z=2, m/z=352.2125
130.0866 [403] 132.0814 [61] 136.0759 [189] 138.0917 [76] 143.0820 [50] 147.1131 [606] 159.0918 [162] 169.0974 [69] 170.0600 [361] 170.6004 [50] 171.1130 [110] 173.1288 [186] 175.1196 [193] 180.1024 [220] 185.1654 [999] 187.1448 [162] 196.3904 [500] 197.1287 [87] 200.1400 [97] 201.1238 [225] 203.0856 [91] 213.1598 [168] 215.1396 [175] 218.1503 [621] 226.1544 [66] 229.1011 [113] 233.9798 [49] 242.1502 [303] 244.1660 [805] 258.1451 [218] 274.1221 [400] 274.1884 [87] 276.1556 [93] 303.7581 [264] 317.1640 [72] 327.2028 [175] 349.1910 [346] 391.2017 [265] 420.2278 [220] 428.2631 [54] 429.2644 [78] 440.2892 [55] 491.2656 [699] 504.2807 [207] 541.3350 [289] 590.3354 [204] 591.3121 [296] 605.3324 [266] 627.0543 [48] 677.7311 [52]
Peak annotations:
m/z 147.1131: y1
m/z 218.1503: y2
m/z 349.1910: y3
m/z 420.2278: y4
m/z 491.2656: y5
m/z 590.3354: y6
m/z 213.1598: b2
m/z 130.0866: y1-NH3
m/z 200.1400: y2-H2O
m/z 201.1238: y2-NH3
m/z 185.1654: a2
m/z 242.1502: internal VAA
m/z 274.1221: internal AAM
First choice: IVAAMAK, probability 0.99
Theoretical neutral mass: 702.4098 Da
Mass error: +0.9 ppm
Cleavages seen: 6 of 6
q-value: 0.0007
Neutral mass: 702.410 Da
Order not fixed by the main ion series: none

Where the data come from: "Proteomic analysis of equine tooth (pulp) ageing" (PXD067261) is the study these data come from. Taxonomy: Equus caballus. Sample details: material: dental pulp of cheek tooth; extract: guanidine hydrochloride extract. The protease here was trypsin. The mass spectrometer was Q Exactive HF.